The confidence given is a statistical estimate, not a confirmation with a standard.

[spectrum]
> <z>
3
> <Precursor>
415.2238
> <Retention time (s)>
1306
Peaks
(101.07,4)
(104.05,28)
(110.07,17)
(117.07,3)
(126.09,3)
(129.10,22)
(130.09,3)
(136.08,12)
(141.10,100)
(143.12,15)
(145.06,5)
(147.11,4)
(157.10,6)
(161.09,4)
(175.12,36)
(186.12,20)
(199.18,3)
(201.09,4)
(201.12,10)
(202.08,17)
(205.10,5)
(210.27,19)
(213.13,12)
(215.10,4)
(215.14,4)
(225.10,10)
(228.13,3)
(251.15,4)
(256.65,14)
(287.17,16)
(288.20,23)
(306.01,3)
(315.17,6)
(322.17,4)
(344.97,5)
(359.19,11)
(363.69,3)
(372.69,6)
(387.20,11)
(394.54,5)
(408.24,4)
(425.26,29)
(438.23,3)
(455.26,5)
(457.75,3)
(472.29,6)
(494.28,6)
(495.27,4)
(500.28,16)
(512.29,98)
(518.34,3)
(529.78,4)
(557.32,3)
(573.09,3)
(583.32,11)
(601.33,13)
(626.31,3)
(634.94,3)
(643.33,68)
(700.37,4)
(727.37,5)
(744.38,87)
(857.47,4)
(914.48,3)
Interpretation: (cam)-KSGGITMSHLR
How sure: 0.70
Other possibilities: K(cam)SGGITMSHLR (prob. 0.15)
The peaks do not settle the modification site.
Protein's organism: Clostridioides difficile
Peak labels, taking the likeliest candidate: 104.05 = Imm-M, 110.07 = Imm-H, 117.07 = SG-CO internal, 145.06 = SG internal, 175.12 = y1, 186.12 = b1, 202.08 = SGG internal, 213.13 = y3 2+, 215.14 = IT internal, 225.10 = SH internal, 228.13 = GGI internal, 251.15 = HL internal, 256.65 = y4 2+, 288.20 = y2, 315.17 = SGGI internal, 322.17 = y5 2+, 363.69 = y6-H2O 2+, 372.69 = y6 2+, 387.20 = b4, 408.24 = y3-NH3, 425.26 = y3, 457.75 = y8 2+, 472.29 = a5, 494.28 = y4-H2O, 495.27 = y4-NH3, 500.28 = b5, 512.29 = y4, 529.78 = y10 2+, 583.32 = b6-H2O, 601.33 = b6, 626.31 = y5-NH3, 643.33 = y5, 744.38 = y6, 857.47 = y7, 914.48 = y8

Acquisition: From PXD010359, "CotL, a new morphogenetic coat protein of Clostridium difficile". Source species: Clostridioides difficile 630. Sample details: strain: 630; material: spores; extract: total spore proteins, urea 8 M. The proteins were cleaved with trypsin. Data were collected with HCD fragmentation on Q Exactive HF.